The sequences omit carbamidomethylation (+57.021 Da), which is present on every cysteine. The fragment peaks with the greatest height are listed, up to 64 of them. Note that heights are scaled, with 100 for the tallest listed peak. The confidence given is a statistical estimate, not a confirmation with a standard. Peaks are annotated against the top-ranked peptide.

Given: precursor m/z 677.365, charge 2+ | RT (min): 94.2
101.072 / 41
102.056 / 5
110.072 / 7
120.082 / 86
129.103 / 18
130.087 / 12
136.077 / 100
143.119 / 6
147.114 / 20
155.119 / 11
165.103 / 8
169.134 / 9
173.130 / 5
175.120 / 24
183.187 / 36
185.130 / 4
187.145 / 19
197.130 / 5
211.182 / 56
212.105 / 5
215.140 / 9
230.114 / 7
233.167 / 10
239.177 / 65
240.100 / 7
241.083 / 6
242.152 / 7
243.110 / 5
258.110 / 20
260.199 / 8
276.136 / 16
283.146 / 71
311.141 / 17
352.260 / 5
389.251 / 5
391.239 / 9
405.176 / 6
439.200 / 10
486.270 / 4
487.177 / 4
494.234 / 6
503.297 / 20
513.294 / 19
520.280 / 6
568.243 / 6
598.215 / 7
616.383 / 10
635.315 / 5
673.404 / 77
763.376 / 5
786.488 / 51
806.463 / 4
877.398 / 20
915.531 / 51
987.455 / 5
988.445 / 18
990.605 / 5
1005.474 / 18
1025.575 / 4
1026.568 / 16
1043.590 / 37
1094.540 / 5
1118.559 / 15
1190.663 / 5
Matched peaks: {"y1": 175.120, "y3": 389.251, "y4": 503.297, "y5": 616.383, "y6": 673.404, "y7": 786.488, "y8": 915.531, "y9": 1043.590, "y10": 1190.663, "b2": 311.141, "b3": 439.200, "b4": 568.243, "y4-NH3": 486.270, "y9-H2O": 1025.575, "y9-NH3": 1026.568, "y9-H2O++": 513.294, "a2": 283.146, "TI-CO internal": 187.145, "TI-H2O internal": 197.130, "TI internal": 215.140, "QE-CO internal": 230.114, "QE-H2O internal": 240.100, "QE internal": 258.110, "FQ internal": 276.136, "FQE internal": 405.176, "imm. Q": 101.072, "imm. E": 102.056, "imm. F": 120.082, "imm. Y": 136.077}
Best match: YFQELGINTIR
Confidence in the match: 99%
Modifications: none
Elemental formula: C62H96N16O18
Monoisotopic mass: 1352.7089 Da
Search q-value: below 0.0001
From protein: 1,3-beta-glucanosyltransferase PGA4 (PGA4, Q5AJY5)
Protein positions: 69-79
Measured neutral mass: 1352.715 Da
Residues the ladder does not order: T9-I10

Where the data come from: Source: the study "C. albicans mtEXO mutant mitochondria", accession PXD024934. The sample was taken from Candida albicans. Sample details: material: isolated mitochondria; extract: FASP trypsin digest. Proteins were subjected to digestion with trypsin. Run on LTQ Orbitrap Elite, fragmented with HCD.